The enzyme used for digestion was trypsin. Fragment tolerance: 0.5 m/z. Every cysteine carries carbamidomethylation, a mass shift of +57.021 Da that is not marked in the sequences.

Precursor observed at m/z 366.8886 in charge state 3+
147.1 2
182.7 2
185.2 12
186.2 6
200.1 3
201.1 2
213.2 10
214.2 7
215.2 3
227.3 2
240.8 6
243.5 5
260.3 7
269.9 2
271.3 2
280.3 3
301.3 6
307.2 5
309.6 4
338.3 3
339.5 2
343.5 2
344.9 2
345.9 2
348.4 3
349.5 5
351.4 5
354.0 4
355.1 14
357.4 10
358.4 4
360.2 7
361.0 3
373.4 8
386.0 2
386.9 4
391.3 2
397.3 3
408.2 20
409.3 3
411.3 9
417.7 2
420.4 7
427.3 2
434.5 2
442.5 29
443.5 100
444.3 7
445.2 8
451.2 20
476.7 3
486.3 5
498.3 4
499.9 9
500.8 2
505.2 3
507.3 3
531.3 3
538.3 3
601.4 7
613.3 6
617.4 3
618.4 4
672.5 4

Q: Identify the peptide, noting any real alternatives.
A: KNPSADLLLK
ID confidence: 99%

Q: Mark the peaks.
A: y(1) at 147.1 | y(2) at 260.3 | y(3) at 373.4 | b(8)-H2O 2+ at 411.3 | b(4) at 427.3 | y(4) at 486.3 | b(5) at 498.3 | y(5) at 601.4 | b(6) at 613.3 | y(6) at 672.5

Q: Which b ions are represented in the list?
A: b4, b5 and b6.